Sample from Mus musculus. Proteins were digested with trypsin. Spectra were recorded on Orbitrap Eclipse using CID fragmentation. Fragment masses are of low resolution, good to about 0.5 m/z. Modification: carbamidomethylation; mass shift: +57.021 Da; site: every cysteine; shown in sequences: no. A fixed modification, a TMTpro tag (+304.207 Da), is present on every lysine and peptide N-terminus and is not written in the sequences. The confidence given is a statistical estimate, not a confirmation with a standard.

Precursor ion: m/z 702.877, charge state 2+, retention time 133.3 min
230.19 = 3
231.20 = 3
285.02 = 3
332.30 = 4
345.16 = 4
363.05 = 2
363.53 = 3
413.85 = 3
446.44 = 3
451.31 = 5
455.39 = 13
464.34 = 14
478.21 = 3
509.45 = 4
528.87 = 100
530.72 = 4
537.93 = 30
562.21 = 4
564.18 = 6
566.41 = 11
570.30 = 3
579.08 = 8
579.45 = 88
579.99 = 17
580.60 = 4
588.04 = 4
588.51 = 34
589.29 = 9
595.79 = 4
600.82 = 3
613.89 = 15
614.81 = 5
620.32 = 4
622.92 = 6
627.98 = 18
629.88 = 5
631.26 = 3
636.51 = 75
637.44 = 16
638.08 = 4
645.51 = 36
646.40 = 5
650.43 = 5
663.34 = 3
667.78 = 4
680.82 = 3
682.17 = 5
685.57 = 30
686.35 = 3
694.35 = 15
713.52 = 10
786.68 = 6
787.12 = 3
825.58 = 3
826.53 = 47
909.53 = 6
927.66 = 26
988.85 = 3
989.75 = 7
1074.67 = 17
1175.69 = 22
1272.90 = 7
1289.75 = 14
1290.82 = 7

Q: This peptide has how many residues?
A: Length: 10 residues.

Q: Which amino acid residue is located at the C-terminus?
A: Proline, symbol P.

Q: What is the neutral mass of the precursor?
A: Computed: 1403.739 Da. Method: (m/z − 1.00728) × 2.

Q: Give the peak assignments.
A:
y2	230.19
y4	478.21
b2	509.45
b3	566.41
y5	579.45
a4	685.57
b4	713.52
b5	826.53
b6-H2O	909.53
b6	927.66
b7	1074.67
b8	1175.69
b9	1289.75
b9 iso1	1290.82

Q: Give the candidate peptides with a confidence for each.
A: GFGFITFTNP (99%)

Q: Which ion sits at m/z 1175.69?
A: You are looking at b8 at m/z 1175.69, which corresponds to the first 8 residues (GFGFITFT), charge 1+.

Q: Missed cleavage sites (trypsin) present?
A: No site was missed.

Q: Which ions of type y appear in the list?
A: y2, y4 and y5.